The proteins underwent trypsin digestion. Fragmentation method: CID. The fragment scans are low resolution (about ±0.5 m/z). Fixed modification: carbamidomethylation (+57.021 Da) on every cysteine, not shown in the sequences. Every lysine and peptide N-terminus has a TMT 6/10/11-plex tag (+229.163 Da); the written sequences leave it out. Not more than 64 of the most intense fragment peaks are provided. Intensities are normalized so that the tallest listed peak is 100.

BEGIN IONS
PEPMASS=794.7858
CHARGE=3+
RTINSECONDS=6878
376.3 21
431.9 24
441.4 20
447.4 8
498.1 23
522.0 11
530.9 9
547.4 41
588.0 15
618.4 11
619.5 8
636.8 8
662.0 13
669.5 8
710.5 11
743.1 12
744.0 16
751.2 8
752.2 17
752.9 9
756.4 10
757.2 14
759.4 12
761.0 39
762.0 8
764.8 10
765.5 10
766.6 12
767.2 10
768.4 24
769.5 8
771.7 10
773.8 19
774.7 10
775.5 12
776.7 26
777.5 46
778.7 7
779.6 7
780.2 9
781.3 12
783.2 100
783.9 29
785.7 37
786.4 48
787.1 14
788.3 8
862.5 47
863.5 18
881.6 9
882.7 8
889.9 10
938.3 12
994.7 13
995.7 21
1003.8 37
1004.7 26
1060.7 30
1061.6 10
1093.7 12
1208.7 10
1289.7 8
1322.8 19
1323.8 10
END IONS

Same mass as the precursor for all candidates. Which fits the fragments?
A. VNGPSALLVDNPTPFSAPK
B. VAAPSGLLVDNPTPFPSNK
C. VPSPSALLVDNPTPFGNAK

Candidate C, VPSPSALLVDNPTPFGNAK.

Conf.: confident, 99%
Labelled peaks: y6 at 862.5, b9++ at 547.4, b13++ at 761.0, b18++ at 1003.8, y8 at 1060.7, b6 at 768.4, y6++ at 431.9, y1 at 376.3, b11 at 1322.8, y6 13C at 863.5, y9++ at 588.0, b11++ at 662.0, b8 at 994.7, b9 at 1093.7, b12++ at 710.5, y4 at 618.4, b11 13C at 1323.8, y5 at 765.5, b10 at 1208.7, y8 13C at 1061.6, y8++ at 530.9, b7 at 881.6, b6 13C at 769.5, y2 at 447.4, y10 at 1289.7, a5 at 669.5